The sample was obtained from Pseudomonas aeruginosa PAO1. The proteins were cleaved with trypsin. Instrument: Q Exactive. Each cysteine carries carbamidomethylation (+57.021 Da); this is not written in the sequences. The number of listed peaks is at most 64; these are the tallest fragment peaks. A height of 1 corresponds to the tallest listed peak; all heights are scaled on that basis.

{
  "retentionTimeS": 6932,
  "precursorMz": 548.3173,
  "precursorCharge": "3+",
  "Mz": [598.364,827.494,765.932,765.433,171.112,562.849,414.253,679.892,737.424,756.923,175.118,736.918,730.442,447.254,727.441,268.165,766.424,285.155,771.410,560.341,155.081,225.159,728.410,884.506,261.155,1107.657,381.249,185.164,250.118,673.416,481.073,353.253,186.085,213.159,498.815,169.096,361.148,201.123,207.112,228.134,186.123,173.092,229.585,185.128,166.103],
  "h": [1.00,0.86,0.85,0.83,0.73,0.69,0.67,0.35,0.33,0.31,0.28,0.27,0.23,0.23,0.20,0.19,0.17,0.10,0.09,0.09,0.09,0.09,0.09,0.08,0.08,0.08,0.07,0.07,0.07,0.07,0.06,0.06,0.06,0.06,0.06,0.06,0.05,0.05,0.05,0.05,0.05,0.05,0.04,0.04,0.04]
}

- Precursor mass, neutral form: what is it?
  Using (m/z − 1.00728) × 3, the mass is 1641.930 Da.

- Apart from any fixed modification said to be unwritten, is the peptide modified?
  Nope.

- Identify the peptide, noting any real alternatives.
  #1 LGNYAGAIRPAILASR, probability 0.99

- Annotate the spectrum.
  internal PA at 169.096 | b2 at 171.112 | y1 at 175.118 | internal AI at 185.128 | b3 at 285.155 | y9^2+ at 498.815 | y11^2+ at 562.849 | y12^2+ at 598.364 | y13^2+ at 679.892 | y7 at 727.441 | y14-17^2+ at 728.410 | y14^2+ at 736.918 | y14^2+ 13C at 737.424 | y15-17^2+ at 756.923 | y15^2+ at 765.433 | y15^2+ 13C at 765.932 | y11-17 at 1107.657

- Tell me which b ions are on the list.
  b2 and b3.

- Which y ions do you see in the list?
  y1, y7, y9, y11, y12, y13, y14 and y15.

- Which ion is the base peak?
  The ion y12^2+ gives the peak at m/z 598.364; it corresponds to the last 12 residues (AGAIRPAILASR), charge 2+.